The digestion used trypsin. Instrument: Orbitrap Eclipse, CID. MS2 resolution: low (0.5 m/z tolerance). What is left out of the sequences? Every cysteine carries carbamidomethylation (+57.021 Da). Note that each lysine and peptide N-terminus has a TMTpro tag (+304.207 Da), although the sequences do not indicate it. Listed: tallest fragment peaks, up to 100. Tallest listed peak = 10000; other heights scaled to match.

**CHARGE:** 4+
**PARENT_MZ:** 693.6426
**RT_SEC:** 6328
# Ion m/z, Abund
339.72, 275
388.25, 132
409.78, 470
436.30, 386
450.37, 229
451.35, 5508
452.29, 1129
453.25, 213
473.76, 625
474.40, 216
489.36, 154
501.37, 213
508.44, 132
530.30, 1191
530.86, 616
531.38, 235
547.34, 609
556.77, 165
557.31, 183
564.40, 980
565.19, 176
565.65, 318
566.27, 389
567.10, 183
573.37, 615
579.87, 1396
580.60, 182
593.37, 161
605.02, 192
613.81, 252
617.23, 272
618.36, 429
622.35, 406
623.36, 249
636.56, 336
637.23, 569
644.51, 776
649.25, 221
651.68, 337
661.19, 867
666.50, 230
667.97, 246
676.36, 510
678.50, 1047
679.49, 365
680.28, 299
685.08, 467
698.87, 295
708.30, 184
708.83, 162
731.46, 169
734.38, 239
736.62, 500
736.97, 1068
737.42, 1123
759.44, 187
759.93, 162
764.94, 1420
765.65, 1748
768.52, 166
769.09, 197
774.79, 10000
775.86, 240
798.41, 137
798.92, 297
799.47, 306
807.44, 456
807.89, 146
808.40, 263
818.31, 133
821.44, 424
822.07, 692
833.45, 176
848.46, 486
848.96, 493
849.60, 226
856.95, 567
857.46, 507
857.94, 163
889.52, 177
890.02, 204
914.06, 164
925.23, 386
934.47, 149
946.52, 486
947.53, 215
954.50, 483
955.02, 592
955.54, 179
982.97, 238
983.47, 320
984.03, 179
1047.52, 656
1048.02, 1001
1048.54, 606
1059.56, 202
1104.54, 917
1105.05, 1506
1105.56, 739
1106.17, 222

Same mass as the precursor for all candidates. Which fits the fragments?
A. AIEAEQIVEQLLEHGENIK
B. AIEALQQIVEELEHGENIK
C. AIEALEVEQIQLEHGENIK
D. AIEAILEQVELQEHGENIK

The peptide is AIEAEQIVEQLLEHGENIK (A). A count of matched b and y ions gives 21 for A, 16 for B, 15 for C and 14 for D.

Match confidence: almost certain
What each peak is: {"451.35": "y(1)", "452.29": "y(1) iso1", "530.30": "b(7) 2+", "564.40": "y(2)", "579.87": "b(8) 2+", "618.36": "b(3)", "678.50": "y(3)", "679.49": "y(3) iso1", "764.94": "b(11) 2+", "946.52": "b(6)", "947.53": "b(6) iso1", "1048.02": "b(16) 2+", "1059.56": "b(7)", "1105.05": "b(17) 2+"}